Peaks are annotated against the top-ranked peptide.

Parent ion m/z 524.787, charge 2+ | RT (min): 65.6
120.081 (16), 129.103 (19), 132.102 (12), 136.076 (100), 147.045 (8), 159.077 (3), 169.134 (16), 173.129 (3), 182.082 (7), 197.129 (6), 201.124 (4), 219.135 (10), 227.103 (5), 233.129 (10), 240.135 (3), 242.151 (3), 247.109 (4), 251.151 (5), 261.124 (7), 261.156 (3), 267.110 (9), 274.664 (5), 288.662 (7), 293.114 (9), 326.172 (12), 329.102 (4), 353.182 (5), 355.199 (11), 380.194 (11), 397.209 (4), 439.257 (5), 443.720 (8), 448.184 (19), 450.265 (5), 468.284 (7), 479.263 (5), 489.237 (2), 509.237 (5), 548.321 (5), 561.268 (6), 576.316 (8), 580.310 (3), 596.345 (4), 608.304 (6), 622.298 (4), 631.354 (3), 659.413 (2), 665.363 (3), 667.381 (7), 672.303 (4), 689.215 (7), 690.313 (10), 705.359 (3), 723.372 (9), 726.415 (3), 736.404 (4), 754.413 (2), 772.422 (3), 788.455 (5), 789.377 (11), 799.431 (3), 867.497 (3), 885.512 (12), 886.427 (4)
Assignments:
136.076	imm. Y
132.102	y1
885.512	y8
355.199	internal PEK
219.135	y2
233.129	a2
667.381	internal PEKIQA
261.124	b2
468.284	internal PEKI
788.455	y7
596.345	internal PEKIQ
201.124	y2-H2O
867.497	y8-H2O
659.413	y6
Top candidate: YPEKIQASL
Confidence in the match: near certain
Calculated monoisotopic mass: 1047.5601 Da; Explained intensity: 38%; Protein: Protein ecdysoneless homolog (ECD, O95905); Neutral mass: 1047.559 Da

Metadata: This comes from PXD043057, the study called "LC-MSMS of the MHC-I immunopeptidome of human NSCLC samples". The biological material was derived from Homo sapiens. Experimental condition: material: lung tumor tissue; clinical group: non-small cell lung carcinoma; extract: MHC class I immunoprecipitation (W6/32), eluted peptides. Proteolytic digestion was not part of the sample preparation. Spectra were acquired on orbitrap.